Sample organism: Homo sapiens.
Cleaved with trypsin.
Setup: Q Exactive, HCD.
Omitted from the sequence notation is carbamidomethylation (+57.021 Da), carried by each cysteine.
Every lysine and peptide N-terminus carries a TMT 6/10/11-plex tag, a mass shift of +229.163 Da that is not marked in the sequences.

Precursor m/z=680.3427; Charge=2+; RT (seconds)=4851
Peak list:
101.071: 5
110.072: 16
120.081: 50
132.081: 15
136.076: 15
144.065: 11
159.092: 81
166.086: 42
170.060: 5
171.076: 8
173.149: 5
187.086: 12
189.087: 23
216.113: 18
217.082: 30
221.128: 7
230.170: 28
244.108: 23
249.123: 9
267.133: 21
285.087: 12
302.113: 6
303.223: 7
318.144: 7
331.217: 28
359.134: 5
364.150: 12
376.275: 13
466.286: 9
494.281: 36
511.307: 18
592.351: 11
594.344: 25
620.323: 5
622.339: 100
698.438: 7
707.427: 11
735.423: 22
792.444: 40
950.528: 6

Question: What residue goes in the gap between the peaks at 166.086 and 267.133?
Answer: The interval measures 101.047 and matches threonine (T), residue mass 101.048.

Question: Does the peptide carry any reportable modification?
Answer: Nope.

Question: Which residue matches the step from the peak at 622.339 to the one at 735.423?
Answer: Difference 113.084, in line with leucine or isoleucine (L/I) (residue mass 113.084).

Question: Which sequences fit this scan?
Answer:
#1 TYQIGWDTF	0.99

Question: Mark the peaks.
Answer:
* 101.071 = imm(Q)
* 120.081 = imm(F)
* 136.076 = imm(Y)
* 159.092 = imm(W)
* 166.086 = y1
* 189.087 = internal-DT-28
* 216.113 = internal-GW-28
* 217.082 = internal-DT
* 230.170 = intact tag
* 244.108 = internal-GW
* 249.123 = y2-18
* 267.133 = y2
* 302.113 = internal-WD
* 303.223 = a1
* 331.217 = b1
* 359.134 = internal-GWD
* 364.150 = y3-18
* 466.286 = a2
* 494.281 = b2
* 594.344 = a3
* 622.339 = b3
* 707.427 = a4
* 735.423 = b4
* 792.444 = b5

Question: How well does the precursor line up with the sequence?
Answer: m/z (calc) = 680.3428; error = -0.1 ppm.